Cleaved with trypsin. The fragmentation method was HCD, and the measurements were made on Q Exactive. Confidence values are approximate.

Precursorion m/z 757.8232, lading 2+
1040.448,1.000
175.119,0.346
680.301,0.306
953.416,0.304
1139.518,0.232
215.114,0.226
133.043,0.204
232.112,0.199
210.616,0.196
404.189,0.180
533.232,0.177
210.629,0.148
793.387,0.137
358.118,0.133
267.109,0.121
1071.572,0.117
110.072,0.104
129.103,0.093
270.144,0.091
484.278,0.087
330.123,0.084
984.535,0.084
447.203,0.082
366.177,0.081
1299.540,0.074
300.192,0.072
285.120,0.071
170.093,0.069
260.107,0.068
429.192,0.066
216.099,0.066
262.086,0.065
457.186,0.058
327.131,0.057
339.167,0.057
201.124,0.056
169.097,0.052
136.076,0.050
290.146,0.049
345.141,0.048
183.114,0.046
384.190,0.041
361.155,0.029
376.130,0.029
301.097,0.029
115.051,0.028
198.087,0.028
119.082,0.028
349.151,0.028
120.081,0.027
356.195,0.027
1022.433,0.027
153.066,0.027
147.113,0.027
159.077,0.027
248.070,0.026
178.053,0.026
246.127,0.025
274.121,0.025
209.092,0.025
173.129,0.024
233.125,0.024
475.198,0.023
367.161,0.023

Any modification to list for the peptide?
Reportable modification: yes; carbamidomethylation on C4 and carbamidomethylation on C7.

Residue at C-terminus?
It is arginine (R).

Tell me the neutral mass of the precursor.
Neutral mass = 2 × (m/z − 1.00728) = 1513.632 Da.

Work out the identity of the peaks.
175.119 is y1, 290.146 is y2, 404.189 is y3, 533.232 is y4, 680.301 is y5, 793.387 is y6, 953.416 is y7, 1040.448 is y8, 1139.518 is y9, 1299.540 is y10, 115.051 is b2, 216.099 is b3, 376.130 is b4, 475.198 is b5, 1022.433 is y8-H2O, 198.087 is b3-H2O, 358.118 is b4-H2O, 457.186 is b5-H2O, 447.203 is a5, 159.077 is int(GT), 232.112 is int(C[Carbamidomethyl]V-CO), 246.127 is int(C[Carbamidomethyl]L-CO), 248.070 is int(SC[Carbamidomethyl]), 260.107 is int(C[Carbamidomethyl]V), 262.086 is int(TC[Carbamidomethyl]), 274.121 is int(C[Carbamidomethyl]L), 361.155 is int(TC[Carbamidomethyl]V), 120.081 is immonium F, 133.043 is immonium C(cam)

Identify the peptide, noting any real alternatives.
GGTC[Carbamidomethyl]VSC[Carbamidomethyl]LFENDR (firm)

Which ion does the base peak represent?
Identity of m/z 1040.448: y8 - the last 8 residues (SCLFENDR), charge 1+.

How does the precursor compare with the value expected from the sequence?
With a calculated m/z of 757.8218, the error comes to +1.9 ppm.

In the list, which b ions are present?
b2, b3, b4 and b5.